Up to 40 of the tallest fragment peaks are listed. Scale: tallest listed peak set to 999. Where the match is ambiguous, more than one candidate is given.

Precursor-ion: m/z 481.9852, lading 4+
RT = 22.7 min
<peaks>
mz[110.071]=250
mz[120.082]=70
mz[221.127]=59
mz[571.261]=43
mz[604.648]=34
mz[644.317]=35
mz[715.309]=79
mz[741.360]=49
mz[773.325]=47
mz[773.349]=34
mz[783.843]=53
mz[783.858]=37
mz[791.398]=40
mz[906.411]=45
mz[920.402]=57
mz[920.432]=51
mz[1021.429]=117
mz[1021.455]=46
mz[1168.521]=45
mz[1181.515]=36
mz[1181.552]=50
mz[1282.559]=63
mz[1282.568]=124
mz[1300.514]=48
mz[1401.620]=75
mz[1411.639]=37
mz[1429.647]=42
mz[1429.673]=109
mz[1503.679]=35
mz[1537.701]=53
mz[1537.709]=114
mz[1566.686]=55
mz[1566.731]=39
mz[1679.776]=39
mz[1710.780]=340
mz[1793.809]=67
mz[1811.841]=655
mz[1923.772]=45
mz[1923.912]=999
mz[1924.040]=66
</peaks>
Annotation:
644.317,y5
906.411,y7 +DF
1710.780,y13
1811.841,y14 +T
1679.776,b13
773.349,y12-H2O 2+
1793.809,y14-H2O
110.071,imm. H
120.082,imm. F
Possible sequences:
1. ITFNRYSHDFNFHIN, fairly high
Elemental formula: C89H121N25O24
Calculated monoisotopic mass: 1923.9016 Da
Precursor mass error: +5.2 ppm
Matched intensity: 36%
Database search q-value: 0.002
Source protein: Hypoxia up-regulated protein 1 (HYOU1, Q9Y4L1)
Location: 482-496
Organism: Homo sapiens

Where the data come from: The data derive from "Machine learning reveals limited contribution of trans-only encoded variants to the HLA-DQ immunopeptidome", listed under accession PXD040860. Sample organism: Homo sapiens. Recorded for this sample: run type: fraction series; strain: IHW09063; material: HLA-homozygous B lymphoblastoid cells; medium: RPMI with 15% fetal bovine serum and sodium pyruvate; extract: HLA-DQ-bound peptides (SPVL3 antibody affinity eluate); fraction: RP-HPLC fraction 22. These peptides were analyzed without prior protease digestion. Spectra were acquired on TripleTOF 5600.